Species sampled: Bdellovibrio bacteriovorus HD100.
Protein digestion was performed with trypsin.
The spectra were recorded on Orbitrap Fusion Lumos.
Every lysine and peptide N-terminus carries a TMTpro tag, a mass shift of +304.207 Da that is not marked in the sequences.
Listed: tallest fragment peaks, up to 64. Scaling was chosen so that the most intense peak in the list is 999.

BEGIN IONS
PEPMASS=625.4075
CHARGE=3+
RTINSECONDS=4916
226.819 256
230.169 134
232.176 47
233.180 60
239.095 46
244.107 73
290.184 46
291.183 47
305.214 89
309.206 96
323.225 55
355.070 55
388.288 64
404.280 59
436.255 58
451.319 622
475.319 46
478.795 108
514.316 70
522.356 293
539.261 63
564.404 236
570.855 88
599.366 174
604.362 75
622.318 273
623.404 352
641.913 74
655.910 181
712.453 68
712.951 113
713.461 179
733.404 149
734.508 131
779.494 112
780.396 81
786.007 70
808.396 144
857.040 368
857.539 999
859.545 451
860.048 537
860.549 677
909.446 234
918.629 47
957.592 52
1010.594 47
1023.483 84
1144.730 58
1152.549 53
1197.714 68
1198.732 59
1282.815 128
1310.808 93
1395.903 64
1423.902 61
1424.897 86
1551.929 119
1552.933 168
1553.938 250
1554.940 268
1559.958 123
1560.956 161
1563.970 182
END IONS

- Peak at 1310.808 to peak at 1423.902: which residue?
  The interval measures 113.094 and matches leucine or isoleucine (L/I), residue mass 113.084.

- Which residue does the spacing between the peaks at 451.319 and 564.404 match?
  Between the peaks lies a gap of 113.085, matching leucine or isoleucine (L/I), for which the residue mass is 113.084.

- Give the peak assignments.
  intact tag = 305.214, b3^2+ = 309.206, b1 = 404.280, y1 = 451.319, b6^2+ = 478.795, b7^2+ = 514.316, y2 = 564.404, b8^2+ = 570.855, b9^2+ = 599.366, b10^2+ = 655.910, b11^2+ = 712.453, b11^2+ isotope = 712.951, b4-NH3 = 713.461, y4 = 734.508, y6 = 918.629, b7-NH3 = 1010.594, y8 = 1144.730, a10 = 1282.815, b10 = 1310.808, y10-H2O = 1395.903, b11 = 1423.902, b11 isotope = 1424.897

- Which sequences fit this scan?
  {"VGRLPEALGILK": 0.99}

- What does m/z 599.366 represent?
  m/z 599.366, ion b9^2+, the first 9 residues (VGRLPEALG), charge 2+.

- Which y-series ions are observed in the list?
  y1, y2, y4, y6 and y8.

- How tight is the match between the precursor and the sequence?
  The deviation from the calculated m/z of 625.4076 is -0.2 ppm.

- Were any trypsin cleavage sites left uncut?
  1 skipped, after R3.